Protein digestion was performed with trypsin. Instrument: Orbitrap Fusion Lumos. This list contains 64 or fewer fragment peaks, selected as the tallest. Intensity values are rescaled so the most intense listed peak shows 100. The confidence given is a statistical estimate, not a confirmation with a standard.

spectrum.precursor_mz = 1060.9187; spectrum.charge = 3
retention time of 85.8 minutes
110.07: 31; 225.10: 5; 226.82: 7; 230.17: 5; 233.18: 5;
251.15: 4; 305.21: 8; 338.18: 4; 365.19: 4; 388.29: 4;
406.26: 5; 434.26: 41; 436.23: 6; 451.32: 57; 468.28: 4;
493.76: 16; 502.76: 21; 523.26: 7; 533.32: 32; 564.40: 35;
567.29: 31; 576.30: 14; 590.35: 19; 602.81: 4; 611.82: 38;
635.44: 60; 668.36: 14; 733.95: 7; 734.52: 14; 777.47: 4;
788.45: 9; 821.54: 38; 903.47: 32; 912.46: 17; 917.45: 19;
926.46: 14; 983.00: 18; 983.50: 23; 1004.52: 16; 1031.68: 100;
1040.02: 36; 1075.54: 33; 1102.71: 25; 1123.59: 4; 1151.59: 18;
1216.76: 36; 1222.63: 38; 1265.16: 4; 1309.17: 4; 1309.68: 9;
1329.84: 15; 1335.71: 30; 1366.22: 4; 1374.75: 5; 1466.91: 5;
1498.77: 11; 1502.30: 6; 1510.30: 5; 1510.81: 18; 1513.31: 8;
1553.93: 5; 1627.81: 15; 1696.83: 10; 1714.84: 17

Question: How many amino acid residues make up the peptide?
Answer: Residues: 24.

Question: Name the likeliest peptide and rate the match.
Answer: (tmtpro)-EVGPTDTFALYESHLNAPISVALK(tmtpro)
How sure: high, 99%
Alternative assignments: -

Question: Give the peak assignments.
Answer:
ion	m/z
y1+	451.32
y2+	564.40
y3+	635.44
y4+	734.52
y5+	821.54
y7+	1031.68
y8+	1102.71
y9+	1216.76
y10+	1329.84
y11+	1466.91
y11++	733.95
y12+	1553.93
y12++	777.47
b1+	434.26
b2+	533.32
b3+	590.35
b5+	788.45
b6+	903.47
b7+	1004.52
b8+	1151.59
b9+	1222.63
b10+	1335.71
b11+	1498.77
b12+	1627.81
b13+	1714.84
b14++	926.46
b15++	983.00
b16++	1040.02
b17++	1075.54
b22++	1309.17
b13-H2O+	1696.83
b14-H2O++	917.45
a1+	406.26
a8+	1123.59
internal-SH	225.10
internal-HL	251.15
internal-SHL	338.18
internal-HLN	365.19
internal-HLNA	436.23
internal-PISVA	468.28
imm H	110.07
tag ion	305.21
b15++ M+1	983.50
b22++ M+1	1309.68

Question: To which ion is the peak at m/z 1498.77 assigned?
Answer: m/z 1498.77 represents b11+, namely the first 11 residues (EVGPTDTFALY), charge 1+.

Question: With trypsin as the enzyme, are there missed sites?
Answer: No, none.

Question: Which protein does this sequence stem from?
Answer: Uncharacterized protein (Bd1079, Q6MNZ3), residues 66 to 89.